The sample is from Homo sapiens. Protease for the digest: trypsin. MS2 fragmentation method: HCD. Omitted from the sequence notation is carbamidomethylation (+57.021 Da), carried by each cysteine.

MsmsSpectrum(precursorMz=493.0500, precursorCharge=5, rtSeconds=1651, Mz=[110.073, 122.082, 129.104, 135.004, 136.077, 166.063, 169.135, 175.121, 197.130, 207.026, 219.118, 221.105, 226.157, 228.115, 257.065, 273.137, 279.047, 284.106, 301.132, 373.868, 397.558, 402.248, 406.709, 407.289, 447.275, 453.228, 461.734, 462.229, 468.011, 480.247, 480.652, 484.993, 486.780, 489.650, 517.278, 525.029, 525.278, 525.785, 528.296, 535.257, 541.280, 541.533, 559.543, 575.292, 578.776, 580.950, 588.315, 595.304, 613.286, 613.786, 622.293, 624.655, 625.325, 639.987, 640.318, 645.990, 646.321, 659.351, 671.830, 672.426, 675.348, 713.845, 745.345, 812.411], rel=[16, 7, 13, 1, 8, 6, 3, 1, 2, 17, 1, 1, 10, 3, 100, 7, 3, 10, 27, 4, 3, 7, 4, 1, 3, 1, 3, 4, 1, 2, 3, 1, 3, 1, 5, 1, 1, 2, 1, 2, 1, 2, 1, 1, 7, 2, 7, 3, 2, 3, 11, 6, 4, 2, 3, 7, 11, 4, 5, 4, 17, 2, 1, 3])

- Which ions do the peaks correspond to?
  * 175.121 = y1
* 402.248 = y3
* 517.278 = y4
* 588.315 = y5
* 675.348 = y6
* 812.411 = y7
* 406.709 = y7++
* 535.257 = y9++
* 578.776 = y10++
* 622.293 = y11++
* 671.830 = y12++
* 745.345 = y13++
* 645.990 = y17+++
* 301.132 = b2
* 486.780 = b8++
* 373.868 = b9+++
* 461.734 = y8-H2O++
* 462.229 = y8-NH3++
* 613.286 = y11-H2O++
* 273.137 = a2
* 489.650 = precursor-NH3^5
* 447.275 = int. PVLH
* 672.426 = int. PKPVLH
* 110.073 = immonium H
* 136.077 = immonium Y
* 646.321 = y17+++ iso1

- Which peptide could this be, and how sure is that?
  YHPKPVLHM(ox)VSSEQHSADLNR
Est. probability: 0.99

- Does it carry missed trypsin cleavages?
  Missed cleavages: none.